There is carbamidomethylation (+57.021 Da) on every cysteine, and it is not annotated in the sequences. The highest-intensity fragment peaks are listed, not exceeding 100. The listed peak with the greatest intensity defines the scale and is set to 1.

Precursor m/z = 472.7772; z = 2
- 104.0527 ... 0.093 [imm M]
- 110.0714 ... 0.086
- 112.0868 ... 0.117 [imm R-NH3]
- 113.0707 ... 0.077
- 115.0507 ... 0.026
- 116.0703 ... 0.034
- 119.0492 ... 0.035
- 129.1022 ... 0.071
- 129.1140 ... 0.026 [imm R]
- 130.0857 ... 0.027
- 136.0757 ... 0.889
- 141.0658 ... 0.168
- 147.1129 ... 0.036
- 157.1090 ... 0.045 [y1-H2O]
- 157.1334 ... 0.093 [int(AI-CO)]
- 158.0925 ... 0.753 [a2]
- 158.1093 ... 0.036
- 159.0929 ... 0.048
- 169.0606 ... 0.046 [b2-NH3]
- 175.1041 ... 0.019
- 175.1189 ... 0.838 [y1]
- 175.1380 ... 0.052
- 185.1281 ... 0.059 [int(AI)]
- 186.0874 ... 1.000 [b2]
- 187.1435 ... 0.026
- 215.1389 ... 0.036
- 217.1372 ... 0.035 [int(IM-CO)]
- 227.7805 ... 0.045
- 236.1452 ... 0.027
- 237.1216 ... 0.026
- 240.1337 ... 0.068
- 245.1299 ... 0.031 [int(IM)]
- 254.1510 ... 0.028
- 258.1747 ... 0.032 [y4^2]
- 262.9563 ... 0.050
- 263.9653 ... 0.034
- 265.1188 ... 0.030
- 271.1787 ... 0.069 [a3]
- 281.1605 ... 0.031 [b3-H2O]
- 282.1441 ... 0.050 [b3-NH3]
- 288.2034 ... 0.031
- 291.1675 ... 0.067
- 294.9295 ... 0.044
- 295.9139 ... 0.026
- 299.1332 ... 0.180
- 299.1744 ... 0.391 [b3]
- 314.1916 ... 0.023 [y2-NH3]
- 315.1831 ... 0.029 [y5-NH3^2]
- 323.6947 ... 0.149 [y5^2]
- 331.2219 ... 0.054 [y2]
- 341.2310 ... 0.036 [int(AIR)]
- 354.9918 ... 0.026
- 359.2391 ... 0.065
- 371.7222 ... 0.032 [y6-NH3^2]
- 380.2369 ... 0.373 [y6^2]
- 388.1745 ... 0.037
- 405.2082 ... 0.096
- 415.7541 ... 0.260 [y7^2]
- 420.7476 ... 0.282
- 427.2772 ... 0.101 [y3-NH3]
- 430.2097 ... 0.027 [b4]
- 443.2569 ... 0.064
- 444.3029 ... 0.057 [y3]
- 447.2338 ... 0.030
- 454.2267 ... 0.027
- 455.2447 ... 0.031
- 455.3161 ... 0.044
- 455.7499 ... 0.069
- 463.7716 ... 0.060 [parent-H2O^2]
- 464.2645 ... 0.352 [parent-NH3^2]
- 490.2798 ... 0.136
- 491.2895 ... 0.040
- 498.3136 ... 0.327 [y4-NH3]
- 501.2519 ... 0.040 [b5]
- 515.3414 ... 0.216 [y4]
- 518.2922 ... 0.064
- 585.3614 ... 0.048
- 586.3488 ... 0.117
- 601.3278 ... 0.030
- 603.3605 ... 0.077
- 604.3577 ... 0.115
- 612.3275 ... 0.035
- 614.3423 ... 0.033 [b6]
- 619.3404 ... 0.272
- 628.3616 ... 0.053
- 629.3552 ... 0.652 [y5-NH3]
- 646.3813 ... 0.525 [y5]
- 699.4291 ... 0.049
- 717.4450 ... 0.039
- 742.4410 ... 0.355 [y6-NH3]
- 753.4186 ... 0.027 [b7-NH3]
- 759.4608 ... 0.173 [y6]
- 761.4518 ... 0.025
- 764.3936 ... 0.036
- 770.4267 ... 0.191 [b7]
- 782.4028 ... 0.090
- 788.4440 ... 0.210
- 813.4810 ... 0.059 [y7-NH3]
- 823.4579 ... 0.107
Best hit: NAIMAIRR, probability 0.99
Modifications: none; Matched intensity: 63%; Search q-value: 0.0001; Order taken from the database: none
Probably mixed in: YYTLNGSK (2+), giving y1 147.1129, y3 291.1675, y4 405.2082, y5 518.2922, y6 619.3404, y7 782.4028

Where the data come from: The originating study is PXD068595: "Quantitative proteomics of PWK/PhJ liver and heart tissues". The specimen is from Mus musculus. Sample conditions: strain: PWK/PhJ; material: heart. The enzyme used for digestion was trypsin. Setup: Orbitrap Exploris 480, HCD.